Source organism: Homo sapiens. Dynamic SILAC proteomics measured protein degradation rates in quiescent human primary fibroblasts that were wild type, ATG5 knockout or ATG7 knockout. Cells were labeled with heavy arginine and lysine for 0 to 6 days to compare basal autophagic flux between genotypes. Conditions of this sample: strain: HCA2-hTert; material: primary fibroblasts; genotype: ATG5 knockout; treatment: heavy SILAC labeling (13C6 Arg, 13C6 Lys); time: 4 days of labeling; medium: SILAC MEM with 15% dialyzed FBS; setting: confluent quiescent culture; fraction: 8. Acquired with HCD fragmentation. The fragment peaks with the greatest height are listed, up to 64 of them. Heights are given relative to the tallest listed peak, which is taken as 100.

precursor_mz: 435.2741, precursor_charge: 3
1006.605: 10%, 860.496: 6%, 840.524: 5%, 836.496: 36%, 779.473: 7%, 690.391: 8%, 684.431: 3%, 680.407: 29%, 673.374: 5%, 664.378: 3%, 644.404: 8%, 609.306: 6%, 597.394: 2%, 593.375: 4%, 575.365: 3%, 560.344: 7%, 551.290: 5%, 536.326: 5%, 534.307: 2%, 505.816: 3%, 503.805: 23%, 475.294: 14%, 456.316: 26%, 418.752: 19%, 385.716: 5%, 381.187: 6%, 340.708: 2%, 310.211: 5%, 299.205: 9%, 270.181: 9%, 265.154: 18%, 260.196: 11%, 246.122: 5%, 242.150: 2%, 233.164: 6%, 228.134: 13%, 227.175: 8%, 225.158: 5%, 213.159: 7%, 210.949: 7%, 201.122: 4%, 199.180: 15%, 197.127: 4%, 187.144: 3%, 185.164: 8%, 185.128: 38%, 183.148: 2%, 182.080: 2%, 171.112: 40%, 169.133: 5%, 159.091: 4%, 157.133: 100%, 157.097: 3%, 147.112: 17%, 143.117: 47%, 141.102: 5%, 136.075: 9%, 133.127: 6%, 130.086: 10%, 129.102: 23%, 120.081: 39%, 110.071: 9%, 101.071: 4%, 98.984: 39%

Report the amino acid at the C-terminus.
It is lysine (K).

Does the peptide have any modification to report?
None to report.

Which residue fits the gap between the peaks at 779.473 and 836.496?
Peak-to-peak difference 57.023; matches glycine (G), residue mass 57.021.

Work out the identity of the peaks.
y1 +K: 147.112
y2 +L: 260.196
y4 +PV: 456.316
y5 +H: 593.375
y6 +S: 680.407
y6++: 340.708
y7 +V: 779.473
y8 +G: 836.496
y8++: 418.752
y9++ +L: 475.294
y10 +G: 1006.605
y10++: 503.805
y11++ +I: 560.344
b2 +AL: 185.128
y1-H2O: 129.102
y1-NH3: 130.086
a2: 157.133
internal IG-CO: 143.117
internal GV: 157.097
internal PV-CO: 169.133
internal IG: 171.112
internal VL-CO: 185.164
internal PV: 197.127
internal LI-CO: 199.180
internal VL: 213.159
internal LI: 227.175
internal GLG: 228.134
internal LGV: 270.181
internal PVL: 310.211
internal GVSH: 381.187
imm(H): 110.071

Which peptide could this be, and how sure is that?
- ALIGLGVSHPVLK, probability 99%

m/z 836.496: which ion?
mz=836.496; ion=y8; description=the last 8 residues (GVSHPVLK), charge 1+

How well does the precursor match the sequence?
A theoretical m/z of 435.2747 puts the error at -1.4 ppm.